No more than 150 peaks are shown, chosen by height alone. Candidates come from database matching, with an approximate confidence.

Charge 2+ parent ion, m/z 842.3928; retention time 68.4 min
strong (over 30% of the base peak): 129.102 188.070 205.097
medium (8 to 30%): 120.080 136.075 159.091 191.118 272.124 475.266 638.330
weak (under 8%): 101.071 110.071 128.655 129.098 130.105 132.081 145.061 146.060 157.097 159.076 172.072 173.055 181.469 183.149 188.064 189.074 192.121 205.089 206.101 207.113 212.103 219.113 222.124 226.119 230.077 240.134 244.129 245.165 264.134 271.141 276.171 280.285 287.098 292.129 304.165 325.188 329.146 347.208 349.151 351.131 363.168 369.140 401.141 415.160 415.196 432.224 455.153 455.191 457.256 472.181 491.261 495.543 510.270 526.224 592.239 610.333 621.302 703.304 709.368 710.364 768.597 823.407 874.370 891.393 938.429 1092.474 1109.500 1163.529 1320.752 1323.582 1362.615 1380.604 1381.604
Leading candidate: AFKQYANDNGVDGVW 99%
PTMs: none
Explained intensity: 44%
Taxon: Streptococcus sp.
Stretches of unproven order: A1-F2, N9-G10, V11-D12
Peak assignments: 205.097: y1, 159.091: imm. W, 120.080: imm. F, 475.266: b4, 191.118: a2, 136.075: imm. Y, 638.330: b5, 272.124: internal GVD, 1109.500: b10, 709.368: b6, 287.098: internal DNG, 304.165: y2, 219.113: b2, 938.429: b8, 457.256: b4-H2O, 347.208: b3, 823.407: b7, 363.168: internal QYA, 206.101: y1+i, 1092.474: b10-NH3, 610.333: a5, 1380.604: b13, 1381.604: b13+i, 491.261: internal KQYA, 1323.582: b12, 101.071: imm. Q, 621.302: b5-NH3, 329.146: internal GVDG, 401.141: internal NDNG, 271.141: internal NGV, 349.151: internal YAN, 1362.615: b13-H2O, 192.121: a2+i

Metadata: The sample was sourced from Homo sapiens. The sample: strain: HEC-1-B; material: cells; treatment: IgG control immunoprecipitation. Digestion of the proteins employed trypsin. Instrument: LTQ Orbitrap Elite; fragmentation: HCD.